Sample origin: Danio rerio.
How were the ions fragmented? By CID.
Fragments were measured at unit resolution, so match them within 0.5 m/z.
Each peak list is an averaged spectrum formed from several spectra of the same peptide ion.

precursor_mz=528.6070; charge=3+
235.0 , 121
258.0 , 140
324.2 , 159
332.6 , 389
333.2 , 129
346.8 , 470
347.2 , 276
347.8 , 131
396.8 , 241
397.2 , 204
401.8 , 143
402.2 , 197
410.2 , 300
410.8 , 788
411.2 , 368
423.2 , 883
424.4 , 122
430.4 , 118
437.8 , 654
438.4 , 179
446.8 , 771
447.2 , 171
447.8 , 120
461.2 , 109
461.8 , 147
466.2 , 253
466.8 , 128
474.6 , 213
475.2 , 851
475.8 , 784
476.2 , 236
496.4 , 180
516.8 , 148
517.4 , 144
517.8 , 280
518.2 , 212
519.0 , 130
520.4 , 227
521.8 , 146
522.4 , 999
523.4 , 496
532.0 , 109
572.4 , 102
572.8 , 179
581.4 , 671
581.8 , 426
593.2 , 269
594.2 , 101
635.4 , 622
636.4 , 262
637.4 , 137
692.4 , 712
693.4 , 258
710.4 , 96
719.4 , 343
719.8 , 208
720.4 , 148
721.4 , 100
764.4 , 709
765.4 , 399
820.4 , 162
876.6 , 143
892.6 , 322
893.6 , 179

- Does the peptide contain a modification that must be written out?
  Negative.

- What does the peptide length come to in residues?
  It contains 13 residues.

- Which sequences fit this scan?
  GRSEYVQEIVFEK (prob. 99%)

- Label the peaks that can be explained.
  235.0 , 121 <n/a>
258.0 , 140 <n/a>
324.2 , 159 <n/a>
332.6 , 389 <n/a>
333.2 , 129 <n/a>
346.8 , 470 <b6 2+>
347.2 , 276 <n/a>
347.8 , 131 <n/a>
396.8 , 241 <n/a>
397.2 , 204 <n/a>
401.8 , 143 <n/a>
402.2 , 197 <n/a>
410.2 , 300 <n/a>
410.8 , 788 <b7 2+>
411.2 , 368 <n/a>
423.2 , 883 <y3>
424.4 , 122 <y3 M+1>
430.4 , 118 <n/a>
437.8 , 654 <n/a>
438.4 , 179 <n/a>
446.8 , 771 <y7 2+>
447.2 , 171 <n/a>
447.8 , 120 <n/a>
461.2 , 109 <n/a>
461.8 , 147 <n/a>
466.2 , 253 <n/a>
466.8 , 128 <n/a>
474.6 , 213 <n/a>
475.2 , 851 <b8 2+>
475.8 , 784 <n/a>
476.2 , 236 <n/a>
496.4 , 180 <y8 2+>
516.8 , 148 <n/a>
517.4 , 144 <n/a>
517.8 , 280 <n/a>
518.2 , 212 <n/a>
519.0 , 130 <n/a>
520.4 , 227 <n/a>
521.8 , 146 <n/a>
522.4 , 999 <y4>
523.4 , 496 <n/a>
532.0 , 109 <b9 2+>
572.4 , 102 <n/a>
572.8 , 179 <n/a>
581.4 , 671 <b10 2+>
581.8 , 426 <n/a>
593.2 , 269 <b5>
594.2 , 101 <b5 M+1>
635.4 , 622 <y5>
636.4 , 262 <y5 M+1>
637.4 , 137 <n/a>
692.4 , 712 <b6>
693.4 , 258 <b6 M+1>
710.4 , 96 <b12-H2O 2+>
719.4 , 343 <b12 2+>
719.8 , 208 <n/a>
720.4 , 148 <n/a>
721.4 , 100 <n/a>
764.4 , 709 <y6>
765.4 , 399 <y6 M+1>
820.4 , 162 <b7>
876.6 , 143 <n/a>
892.6 , 322 <y7>
893.6 , 179 <y7 M+1>

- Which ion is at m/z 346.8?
  m/z 346.8 = b6 2+; the first 6 residues (GRSEYV), charge 2+.

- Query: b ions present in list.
  b5, b6, b7, b8, b9, b10 and b12.

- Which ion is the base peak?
  It is y4 at m/z 522.4: the last 4 residues (VFEK), charge 1+.

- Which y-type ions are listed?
  y3, y4, y5, y6, y7 and y8.